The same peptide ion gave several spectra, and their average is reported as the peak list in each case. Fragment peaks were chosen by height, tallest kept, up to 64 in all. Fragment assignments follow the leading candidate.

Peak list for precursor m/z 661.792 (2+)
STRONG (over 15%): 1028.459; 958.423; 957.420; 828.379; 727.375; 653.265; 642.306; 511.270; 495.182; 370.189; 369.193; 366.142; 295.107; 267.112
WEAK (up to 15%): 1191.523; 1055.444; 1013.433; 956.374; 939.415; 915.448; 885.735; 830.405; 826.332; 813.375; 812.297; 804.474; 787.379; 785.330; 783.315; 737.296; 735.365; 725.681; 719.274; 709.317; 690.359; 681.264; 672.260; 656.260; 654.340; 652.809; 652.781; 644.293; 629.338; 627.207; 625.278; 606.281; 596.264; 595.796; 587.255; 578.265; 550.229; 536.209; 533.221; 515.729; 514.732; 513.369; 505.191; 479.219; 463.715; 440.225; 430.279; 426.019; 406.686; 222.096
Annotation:
  267.112 a2
  295.107 b2
  366.142 b3
  369.193 y3
  440.225 y4
  479.219 y8^2
  495.182 b4
  511.270 y5
  514.732 y9^2
  550.229 internal YAEW
  587.255 y10-H2O^2
  596.264 y10^2
  625.278 y6-NH3
  642.306 y6
  652.781 prec-H2O^2
  653.265 prec-NH3^2
  681.264 b5
  812.297 b6
  828.379 y7
  939.415 y8-H2O
  957.420 y8
  1028.459 y9
  1191.523 y10
Possible sequences:
1. MYAEWMAAHGR [very strong]
Mods: none | Molecular formula: C58H83N17O15S2 | Theoretical neutral mass: 1321.5696 Da | Share of listed intensity explained: 64% | Order not shown by the fragments: H9-R11

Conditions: Sample species: Zea mays. Fragmentation | CID.